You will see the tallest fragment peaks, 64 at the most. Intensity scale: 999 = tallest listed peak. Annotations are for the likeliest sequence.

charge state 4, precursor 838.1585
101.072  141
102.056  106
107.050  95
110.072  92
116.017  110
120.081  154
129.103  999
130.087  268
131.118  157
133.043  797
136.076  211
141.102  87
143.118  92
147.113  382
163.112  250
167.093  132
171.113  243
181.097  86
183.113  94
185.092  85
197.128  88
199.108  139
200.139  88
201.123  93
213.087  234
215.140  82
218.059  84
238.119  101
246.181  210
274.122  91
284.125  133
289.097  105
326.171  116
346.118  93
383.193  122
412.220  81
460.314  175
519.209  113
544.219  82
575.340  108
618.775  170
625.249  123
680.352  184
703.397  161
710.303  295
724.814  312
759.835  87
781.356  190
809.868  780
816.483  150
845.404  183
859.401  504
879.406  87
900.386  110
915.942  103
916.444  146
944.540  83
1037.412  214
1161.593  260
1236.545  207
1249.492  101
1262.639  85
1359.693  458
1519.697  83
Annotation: [(147.113, "y(1) +K"), (246.181, "y(2) +V"), (460.314, "y(4) +TL"), (575.340, "y(5) +D"), (703.397, "y(6) +Q"), (816.483, "y(7) +L"), (944.540, "y(8) +Q"), (1161.593, "y(10) +GC[Carbamidomethyl]"), (1262.639, "y(11) +T"), (1359.693, "y(12) +P"), (680.352, "y(12)++"), (200.139, "b(2) +KA"), (412.220, "b(4) +PD"), (1236.545, "b(12)"), (618.775, "b(12)++"), (724.814, "b(14)++ +PD"), (781.356, "b(15)++ +L"), (809.868, "b(16)++ +G"), (859.401, "b(17)++ +V"), (915.942, "b(18)++ +L"), (129.103, "y(1)-H2O"), (130.087, "y(1)-NH3"), (183.113, "b(2)-NH3"), (143.118, "internal LG-CO"), (171.113, "internal LG"), (181.097, "internal PT-H2O"), (185.092, "internal PD-CO"), (197.128, "internal TL-H2O"), (199.108, "internal PT"), (213.087, "internal PD"), (215.140, "internal TL"), (218.059, "internal GC[Carbamidomethyl]"), (274.122, "internal LC[Carbamidomethyl]"), (284.125, "internal APD"), (289.097, "internal C[Carbamidomethyl]Q"), (326.171, "internal PDL"), (346.118, "internal GC[Carbamidomethyl]Q"), (383.193, "internal PDLG"), (544.219, "internal PTGC[Carbamidomethyl]Q"), (101.072, "Q immonium"), (110.072, "H immonium"), (133.043, "C(cam) immonium"), (916.444, "b(18)++ M+1")]
Proposed sequence: KAPDAGGC[Carbamidomethyl]VH[Carbamidomethyl]ADPDLGVLC[Carbamidomethyl]PTGC[Carbamidomethyl]QLQDTLVK - 0.55 / KAPDAGGC[Carbamidomethyl]VHAD[Carbamidomethyl]PDLGVLC[Carbamidomethyl]PTGC[Carbamidomethyl]QLQDTLVK - 0.10
These differ only in where the modification sits.
Measured neutral mass: 3348.605 Da

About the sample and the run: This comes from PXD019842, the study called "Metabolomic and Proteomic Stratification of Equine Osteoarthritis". Sample origin: Equus caballus. Sample conditions: material: synovial fluid; extract: native (no depletion). Digestion enzyme: trypsin. Instrument used: Q Exactive.